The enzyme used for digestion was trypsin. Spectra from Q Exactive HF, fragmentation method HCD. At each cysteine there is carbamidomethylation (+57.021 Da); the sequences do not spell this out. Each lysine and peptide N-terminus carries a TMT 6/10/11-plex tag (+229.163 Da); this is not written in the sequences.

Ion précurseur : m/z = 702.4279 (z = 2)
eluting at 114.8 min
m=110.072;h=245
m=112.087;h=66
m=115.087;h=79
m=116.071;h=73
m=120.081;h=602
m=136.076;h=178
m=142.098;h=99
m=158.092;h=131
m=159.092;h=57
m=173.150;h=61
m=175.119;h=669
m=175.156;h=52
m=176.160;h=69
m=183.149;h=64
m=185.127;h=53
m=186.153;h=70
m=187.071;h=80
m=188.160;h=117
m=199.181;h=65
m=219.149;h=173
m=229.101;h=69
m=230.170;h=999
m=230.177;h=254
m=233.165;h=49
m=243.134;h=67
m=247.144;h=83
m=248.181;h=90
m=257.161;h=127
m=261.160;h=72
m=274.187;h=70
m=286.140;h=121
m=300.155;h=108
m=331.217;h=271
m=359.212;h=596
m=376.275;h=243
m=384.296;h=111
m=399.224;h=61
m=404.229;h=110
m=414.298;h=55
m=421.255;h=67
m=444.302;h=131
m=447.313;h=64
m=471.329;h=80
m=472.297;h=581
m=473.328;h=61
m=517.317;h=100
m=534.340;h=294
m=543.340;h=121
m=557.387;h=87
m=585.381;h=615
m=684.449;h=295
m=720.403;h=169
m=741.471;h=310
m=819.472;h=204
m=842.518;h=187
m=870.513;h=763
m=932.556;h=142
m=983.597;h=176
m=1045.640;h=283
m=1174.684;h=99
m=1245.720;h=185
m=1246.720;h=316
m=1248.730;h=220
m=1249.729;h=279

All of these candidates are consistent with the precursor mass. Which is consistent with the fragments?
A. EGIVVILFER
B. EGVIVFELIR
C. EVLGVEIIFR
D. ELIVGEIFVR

D: ELIVGEIFVR. b and y ion matches: 3 for A, 3 for B, 3 for C and 15 for D.

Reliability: very strong, 99%
Peak labels: cleaved tag 230.170, b6 870.513, y1 175.119, b3 585.381, imm. F 120.081, b1 359.212, b2 472.297, b5 741.471, b4 684.449, y4 534.340, y9 1045.640, a1 331.217, y7 819.472, a6 842.518, b7 983.597, int(FV-CO) 219.149, y6 720.403, y8 932.556, a2 444.302, y1-NH3 158.092, y2-NH3 257.161, int(VGE) 286.140, y3-NH3 404.229, int(GEI) 300.155, y4-NH3 517.317, a3 557.387, int(FV) 247.144, int(GE) 187.071, int(IF) 261.160, y2 274.187, int(EI) 243.134, y3 421.255, imm. R-NH3 112.087, int(IVGE) 399.224, int(IF-CO) 233.165